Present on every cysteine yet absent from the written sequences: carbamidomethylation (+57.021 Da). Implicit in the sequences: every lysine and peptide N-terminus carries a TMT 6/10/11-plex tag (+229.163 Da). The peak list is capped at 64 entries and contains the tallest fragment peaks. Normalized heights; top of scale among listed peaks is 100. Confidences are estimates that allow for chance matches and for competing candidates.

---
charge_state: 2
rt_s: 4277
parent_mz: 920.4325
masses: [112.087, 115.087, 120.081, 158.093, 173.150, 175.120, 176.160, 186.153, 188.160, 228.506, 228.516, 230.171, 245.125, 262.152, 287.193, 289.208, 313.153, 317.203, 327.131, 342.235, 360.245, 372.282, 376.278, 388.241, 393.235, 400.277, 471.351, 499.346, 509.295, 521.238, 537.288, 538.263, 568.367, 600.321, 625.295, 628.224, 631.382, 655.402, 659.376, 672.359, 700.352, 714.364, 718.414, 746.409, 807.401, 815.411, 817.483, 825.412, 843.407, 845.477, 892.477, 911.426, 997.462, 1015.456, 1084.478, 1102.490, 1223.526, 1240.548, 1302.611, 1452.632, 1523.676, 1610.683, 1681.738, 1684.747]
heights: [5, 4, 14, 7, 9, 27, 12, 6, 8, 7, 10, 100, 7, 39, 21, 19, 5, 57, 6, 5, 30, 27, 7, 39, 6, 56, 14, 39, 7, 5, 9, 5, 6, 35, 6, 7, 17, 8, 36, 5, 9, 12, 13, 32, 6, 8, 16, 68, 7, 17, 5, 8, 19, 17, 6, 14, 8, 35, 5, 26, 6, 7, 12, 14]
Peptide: SAPDNEGDSLSFESR
Match confidence: 0.99
Other contenders: -
Elemental formula: C73[13C]4H119N20[15N]O31
Precursor error: +1.0 ppm
Share of listed intensity explained: 59%
Backbone bonds with an ion: 11 of 14
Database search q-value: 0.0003
Species: Saccharomyces cerevisiae
Neutral mass: 1838.850 Da
Residues the ladder does not order: P3-D4, G7-D8, F12-E13
Explained peaks: y(1) = 175.120, y(2) = 262.152, y(4) = 538.263, y(5) = 625.295, y(7) = 825.412, y(9) = 997.462, y(11) = 1240.548, y(13) = 1452.632, y(14) = 1523.676, b(1) = 317.203, b(2) = 388.241, b(4) = 600.321, b(5) = 714.364, b(6) = 843.407, b(8) = 1015.456, b(9) = 1102.490, b(11) = 1302.611, y(1)-NH3 = 158.093, y(2)-NH3 = 245.125, y(4)-NH3 = 521.238, y(7)-H2O = 807.401, y(11)-NH3 = 1223.526, b(9)-H2O = 1084.478, a(1) = 289.208, a(2) = 360.245, a(6) = 815.411, precursor-H2O^2+ = 911.426, int. PDN = 327.131, int. PDNEGD = 628.224, imm. R-NH3 = 112.087, imm. F = 120.081, intact tag = 230.171

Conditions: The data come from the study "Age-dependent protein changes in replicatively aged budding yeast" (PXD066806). This sample is of Saccharomyces cerevisiae origin. Nuclei isolated with a kit, bead-beaten in urea buffer, reduced, alkylated, methanol/chloroform precipitated, trypsin digested, C18 desalted, TMT labelled and pooled; nano C18 LC, 2 h gradient, Q Exactive HF-X, HCD MS2. The sample: strain: BY4743 (diploid); material: isolated nuclei. The proteins underwent trypsin digestion.